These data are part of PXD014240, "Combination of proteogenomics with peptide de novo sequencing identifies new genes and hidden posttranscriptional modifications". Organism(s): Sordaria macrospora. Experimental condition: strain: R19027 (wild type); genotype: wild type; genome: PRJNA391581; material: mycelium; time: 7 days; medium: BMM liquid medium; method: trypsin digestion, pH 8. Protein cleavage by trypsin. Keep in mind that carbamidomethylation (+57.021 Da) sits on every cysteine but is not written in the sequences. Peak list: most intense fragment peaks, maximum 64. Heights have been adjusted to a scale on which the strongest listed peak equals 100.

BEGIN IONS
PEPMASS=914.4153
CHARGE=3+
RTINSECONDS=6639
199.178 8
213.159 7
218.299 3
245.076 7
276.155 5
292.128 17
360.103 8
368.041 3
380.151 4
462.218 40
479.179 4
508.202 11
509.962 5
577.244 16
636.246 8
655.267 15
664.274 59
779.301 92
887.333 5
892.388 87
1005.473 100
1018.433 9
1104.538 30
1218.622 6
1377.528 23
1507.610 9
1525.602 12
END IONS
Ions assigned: y2 +EK (276.16), y4 +GE (462.22), y5 +N(deam) (577.24), y6 +S (664.27), y7 +D (779.30), y8 +I (892.39), y9 +L (1005.47), y10 +V (1104.54), b4 (508.20), b5 +F (655.27), b11 (1377.53), LV internal (213.16), DE internal (245.08), YQ internal (292.13), DED internal (360.10)
Leading candidate: TDYQFSYIDEDFLVLIDSN(deam)GEEK
Posterior probability: 0.99
Close rivals: none found
Modified residues: deamidation on N19; Molecular formula: C123H177N25O46; Theoretical neutral mass: 2740.2280 Da; Error: -1.4 ppm; Share of listed intensity explained: 87%; Cleavages seen: 11 of 22; Source protein: Eukaryotic translation initiation factor 5A (SMACR_01714, A0A8S9A1U8); Species: Sordaria macrospora; Precursor neutral mass: 2740.224 Da